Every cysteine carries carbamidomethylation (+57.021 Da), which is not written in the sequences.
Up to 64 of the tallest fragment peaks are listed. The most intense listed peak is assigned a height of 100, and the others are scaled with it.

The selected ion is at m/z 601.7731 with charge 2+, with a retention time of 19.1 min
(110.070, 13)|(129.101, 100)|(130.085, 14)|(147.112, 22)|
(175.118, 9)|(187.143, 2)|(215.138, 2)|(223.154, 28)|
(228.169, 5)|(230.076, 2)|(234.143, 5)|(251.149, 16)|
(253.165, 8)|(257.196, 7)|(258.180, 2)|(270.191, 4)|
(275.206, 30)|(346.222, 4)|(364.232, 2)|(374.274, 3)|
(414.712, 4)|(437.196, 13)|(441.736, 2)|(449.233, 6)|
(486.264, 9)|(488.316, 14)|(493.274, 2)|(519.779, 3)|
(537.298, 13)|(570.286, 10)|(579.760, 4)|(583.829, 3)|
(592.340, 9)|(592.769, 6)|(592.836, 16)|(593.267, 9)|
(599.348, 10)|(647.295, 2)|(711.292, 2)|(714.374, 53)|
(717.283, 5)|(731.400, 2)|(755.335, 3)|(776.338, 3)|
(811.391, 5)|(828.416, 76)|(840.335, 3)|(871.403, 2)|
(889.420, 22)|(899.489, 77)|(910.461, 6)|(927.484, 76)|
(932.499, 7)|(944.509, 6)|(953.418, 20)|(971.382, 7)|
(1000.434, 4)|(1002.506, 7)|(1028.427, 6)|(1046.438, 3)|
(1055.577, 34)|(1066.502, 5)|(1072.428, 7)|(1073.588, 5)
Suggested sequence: LTDRYM[Dioxidation]SER (about even)
Fragment ions:
mz,ion
175.118,y1
717.283,y5
437.196,y6^2+
215.138,b2
486.264,b4
1028.427,b8
971.382,y7-17
1072.428,y8-17
187.143,a2
1000.434,a8
592.769,prec-18^2+
593.267,prec-18^2+ isotope

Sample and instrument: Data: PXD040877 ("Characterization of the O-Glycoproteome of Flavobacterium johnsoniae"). Organism: Flavobacterium johnsoniae UW101. The sample: strain: UW101; material: soluble fraction; extract: SDS-PAGE gel bands, trypsin digest. Protein digestion was performed with trypsin. Acquisition was done on Orbitrap Fusion Lumos.